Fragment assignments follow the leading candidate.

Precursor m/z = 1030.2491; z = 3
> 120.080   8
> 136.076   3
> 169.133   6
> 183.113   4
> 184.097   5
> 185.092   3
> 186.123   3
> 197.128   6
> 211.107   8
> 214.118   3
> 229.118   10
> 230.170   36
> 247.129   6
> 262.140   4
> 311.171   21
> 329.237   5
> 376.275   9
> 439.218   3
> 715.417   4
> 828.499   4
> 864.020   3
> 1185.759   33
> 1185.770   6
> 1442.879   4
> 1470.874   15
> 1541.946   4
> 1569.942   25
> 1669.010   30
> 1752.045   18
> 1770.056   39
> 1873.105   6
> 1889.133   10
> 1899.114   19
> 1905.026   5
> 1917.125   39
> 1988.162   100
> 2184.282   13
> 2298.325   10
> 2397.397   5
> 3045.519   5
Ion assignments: y1 +K[TMT6plex] (376.275); y13 (1905.026); Imm-F (120.080); intact tag (230.170)
Candidate peptides:
1. [TMT6plex]-HLSMFILLPK[TMT6plex]DVEDESTGLEK[TMT6plex] 60%
Measured neutral mass: 3087.725 Da

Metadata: Taxonomy: Homo sapiens. Digestion enzyme: trypsin. Instrument: Q Exactive HF-X. Fragment m/z values are singly charged equivalents where a charge could be assigned, and as recorded otherwise.